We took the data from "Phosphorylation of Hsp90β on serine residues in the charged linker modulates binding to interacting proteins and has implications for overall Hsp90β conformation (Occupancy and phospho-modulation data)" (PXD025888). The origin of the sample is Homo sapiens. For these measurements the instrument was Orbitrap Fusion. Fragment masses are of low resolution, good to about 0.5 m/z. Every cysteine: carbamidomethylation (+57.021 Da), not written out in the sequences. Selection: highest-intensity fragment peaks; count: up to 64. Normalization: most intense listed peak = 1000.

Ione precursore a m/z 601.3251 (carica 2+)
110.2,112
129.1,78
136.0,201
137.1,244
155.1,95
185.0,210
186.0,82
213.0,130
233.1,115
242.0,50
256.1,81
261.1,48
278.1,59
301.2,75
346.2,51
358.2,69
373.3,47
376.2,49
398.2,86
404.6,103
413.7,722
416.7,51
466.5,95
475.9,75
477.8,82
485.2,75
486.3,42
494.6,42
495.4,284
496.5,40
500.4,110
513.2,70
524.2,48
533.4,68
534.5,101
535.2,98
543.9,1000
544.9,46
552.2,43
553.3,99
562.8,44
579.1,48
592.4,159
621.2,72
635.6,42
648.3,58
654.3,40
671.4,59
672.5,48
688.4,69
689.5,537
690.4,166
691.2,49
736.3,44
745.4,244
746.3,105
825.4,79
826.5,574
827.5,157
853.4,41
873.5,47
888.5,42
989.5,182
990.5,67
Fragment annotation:
y1 +K(+8.01): 155.1
y2 +T: 256.1
y6: 689.5
y7 +H: 826.5
y7++: 413.7
y8 +Y: 989.5
y8++: 495.4
y9++ +P: 543.9
b2 +DP: 213.0
b3 +Y: 376.2
b4 +H: 513.2
b6 +GR(+10.01): 736.3
y1-H2O: 137.1
y6-H2O: 671.4
b3-H2O: 358.2
b5-H2O: 552.2
a2: 185.0
a4: 485.2
precursor-H2O++: 592.4
immonium H: 110.2
immonium Y: 136.0
y6 13C: 690.4
y7 13C: 827.5
y8 13C: 990.5
ID: DPYHGR(+10.01)PLTK(+8.01)
ID confidence: 0.99
Modifications: a heavy SILAC label on R6 and a heavy SILAC label on K10 | Theoretical neutral mass: 1200.6370 Da | Mass error: -1.1 ppm | Intensity explained: 65% | Bond coverage: 7 of 9 | Protein match: Procollagen galactosyltransferase 1 (COLGALT1, Q8NBJ5) | Residues: 398-407 | Observed mass: 1200.636 Da | Residues the ladder does not order: G5-R6, P7-L8